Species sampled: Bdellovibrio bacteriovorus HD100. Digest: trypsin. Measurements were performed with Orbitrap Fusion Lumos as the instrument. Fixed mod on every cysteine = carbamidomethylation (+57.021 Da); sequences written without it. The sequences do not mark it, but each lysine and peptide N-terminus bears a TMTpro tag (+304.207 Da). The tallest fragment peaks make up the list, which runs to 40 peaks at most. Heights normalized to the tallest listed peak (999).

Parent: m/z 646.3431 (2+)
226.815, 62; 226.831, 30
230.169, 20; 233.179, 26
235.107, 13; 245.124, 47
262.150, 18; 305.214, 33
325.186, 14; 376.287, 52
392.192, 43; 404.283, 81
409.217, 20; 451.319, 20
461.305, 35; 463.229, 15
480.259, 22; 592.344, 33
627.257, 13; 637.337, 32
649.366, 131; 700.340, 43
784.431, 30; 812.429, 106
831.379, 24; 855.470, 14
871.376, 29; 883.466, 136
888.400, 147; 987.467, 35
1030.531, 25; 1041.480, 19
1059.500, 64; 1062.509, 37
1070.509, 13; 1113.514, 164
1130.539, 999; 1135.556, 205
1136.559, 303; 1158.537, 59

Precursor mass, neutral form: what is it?
1290.672 Da = 2 × (m/z − 1.00728).

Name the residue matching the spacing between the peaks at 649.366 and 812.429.
Observed 163.063, residue mass 163.063, matched to tyrosine (Y).

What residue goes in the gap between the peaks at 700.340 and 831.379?
For a gap of 131.039, the match is methionine (M), with residue mass 131.040.

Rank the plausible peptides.
VGMGYAFSR
Posterior probability: 99%

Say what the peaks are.
262.150: y2 +SR
409.217: y3 +F
480.259: y4 +A
700.340: y6 +GY
831.379: y7 +M
888.400: y8 +G
404.283: b1 +V
461.305: b2 +G
592.344: b3 +M
649.366: b4 +G
812.429: b5 +Y
883.466: b6 +A
1030.531: b7 +F
245.124: y2-NH3
392.192: y3-NH3
463.229: y4-NH3
871.376: y8-NH3
376.287: a1
784.431: a5
855.470: a6
637.337: p-H2O++
305.214: tag ion

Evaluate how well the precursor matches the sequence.
A theoretical m/z of 646.3430 puts the error at +0.1 ppm.

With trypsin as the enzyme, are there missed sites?
No missed sites.

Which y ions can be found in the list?
y2, y3, y4, y6, y7 and y8.